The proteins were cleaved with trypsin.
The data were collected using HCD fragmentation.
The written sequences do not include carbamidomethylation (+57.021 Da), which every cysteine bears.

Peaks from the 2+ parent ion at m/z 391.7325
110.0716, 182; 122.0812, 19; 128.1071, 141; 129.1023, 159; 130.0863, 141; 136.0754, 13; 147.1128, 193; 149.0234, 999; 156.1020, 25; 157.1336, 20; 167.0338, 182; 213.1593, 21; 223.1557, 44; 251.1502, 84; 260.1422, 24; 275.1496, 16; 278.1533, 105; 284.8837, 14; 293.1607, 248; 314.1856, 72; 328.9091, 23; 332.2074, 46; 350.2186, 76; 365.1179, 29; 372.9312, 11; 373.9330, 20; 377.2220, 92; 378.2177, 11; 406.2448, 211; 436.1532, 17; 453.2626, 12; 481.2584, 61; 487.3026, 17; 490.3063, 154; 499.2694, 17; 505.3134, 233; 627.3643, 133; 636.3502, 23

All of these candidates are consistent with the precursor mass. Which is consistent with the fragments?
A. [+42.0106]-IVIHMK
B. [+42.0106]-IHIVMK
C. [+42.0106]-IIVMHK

It's B: [+42.0106]-IHIVMK.

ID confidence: secure, 99%
Fragment assignments: y1 = 147.11, y2 = 278.15, y3 = 377.22, y4 = 490.31, y5 = 627.36, y5^2 = 314.19, b1 = 156.10, b2 = 293.16, b3 = 406.24, b4 = 505.31, b5 = 636.35, y1-H2O = 129.10, y1-NH3 = 130.09, y2-H2O = 260.14, b2-H2O = 275.15, b4-H2O = 487.30, a1 = 128.11, internal IV = 213.16, internal HI-CO = 223.16, internal HI = 251.15, internal HIV = 350.22, internal HIVM = 481.26, immonium H = 110.07